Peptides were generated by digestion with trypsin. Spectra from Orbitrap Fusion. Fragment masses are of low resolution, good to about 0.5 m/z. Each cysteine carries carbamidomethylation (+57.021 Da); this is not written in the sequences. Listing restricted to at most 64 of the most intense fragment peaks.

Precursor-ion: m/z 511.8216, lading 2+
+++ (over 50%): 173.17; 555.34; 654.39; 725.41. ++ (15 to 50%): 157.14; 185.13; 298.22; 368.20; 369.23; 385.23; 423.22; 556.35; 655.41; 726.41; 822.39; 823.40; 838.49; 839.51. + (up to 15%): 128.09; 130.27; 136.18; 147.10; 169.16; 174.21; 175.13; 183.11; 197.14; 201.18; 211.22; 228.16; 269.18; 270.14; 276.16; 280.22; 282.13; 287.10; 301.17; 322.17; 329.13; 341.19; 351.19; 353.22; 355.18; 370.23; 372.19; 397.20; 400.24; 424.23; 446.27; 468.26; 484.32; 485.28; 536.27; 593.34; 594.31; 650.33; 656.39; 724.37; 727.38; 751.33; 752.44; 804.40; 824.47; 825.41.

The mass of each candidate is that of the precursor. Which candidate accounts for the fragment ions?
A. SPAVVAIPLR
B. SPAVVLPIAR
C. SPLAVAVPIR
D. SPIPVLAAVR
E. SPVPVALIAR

Option: C; peptide: SPLAVAVPIR. Ion types: b and y; matched: 6 for A, 5 for B, 11 for C, 6 for D and 6 for E.

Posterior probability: 99%
Peak assignments: 157.14 = y1-H2O+ or a2+, 175.13 = y1+, 185.13 = b2+, 280.22 = b3-H2O+, 298.22 = b3+, 341.19 = a4+, 351.19 = b4-H2O+, 368.20 = y3-NH3+, 369.23 = b4+, 370.23 = b4+ iso1, 385.23 = y3+, 468.26 = b5+, 484.32 = y4+, 555.34 = y5+, 556.35 = y5+ iso1, 654.39 = y6+, 655.41 = y6+ iso1, 725.41 = y7+, 726.41 = y7+ iso1, 838.49 = y8+, 839.51 = y8+ iso1